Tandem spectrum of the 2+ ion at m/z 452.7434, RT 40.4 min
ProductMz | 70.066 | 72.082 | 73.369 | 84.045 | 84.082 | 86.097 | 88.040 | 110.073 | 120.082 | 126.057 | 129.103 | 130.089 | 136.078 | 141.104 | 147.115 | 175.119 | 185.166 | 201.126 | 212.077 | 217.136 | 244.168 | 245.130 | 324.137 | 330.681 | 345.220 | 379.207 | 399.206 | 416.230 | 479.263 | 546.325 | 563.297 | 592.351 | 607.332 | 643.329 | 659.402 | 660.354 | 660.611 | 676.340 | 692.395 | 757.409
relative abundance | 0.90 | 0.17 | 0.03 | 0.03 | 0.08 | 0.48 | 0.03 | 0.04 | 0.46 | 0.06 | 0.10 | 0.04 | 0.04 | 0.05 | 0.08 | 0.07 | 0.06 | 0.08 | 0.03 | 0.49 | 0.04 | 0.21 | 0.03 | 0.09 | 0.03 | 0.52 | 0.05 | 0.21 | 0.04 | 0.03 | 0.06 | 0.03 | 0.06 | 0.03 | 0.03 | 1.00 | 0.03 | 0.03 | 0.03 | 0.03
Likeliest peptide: FPPFPSGR, 99%
PTMs: none; Precursor error: +13.2 ppm; Cleavages seen: 5 of 7; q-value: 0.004; Protein: Core histone macro-H2A.2 (MACROH2A2, Q9P0M6); Organism: Homo sapiens; Precursor neutral mass: 903.472 Da; Order not fixed by the main ion series: P5-G7
What each peak is:
660.354 y6
70.066 immonium P
379.207 y7^2
217.136 a2
120.082 immonium F
245.130 b2
416.230 y4
330.681 y6^2
175.119 y1
563.297 y5
399.206 y4-NH3
757.409 y7
643.329 y6-NH3

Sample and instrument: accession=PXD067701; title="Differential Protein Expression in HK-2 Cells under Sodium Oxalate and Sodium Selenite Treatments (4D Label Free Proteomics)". The sample is from Homo sapiens. The protease here was trypsin. MS2 spectra: HCD, acquired on Q Exactive.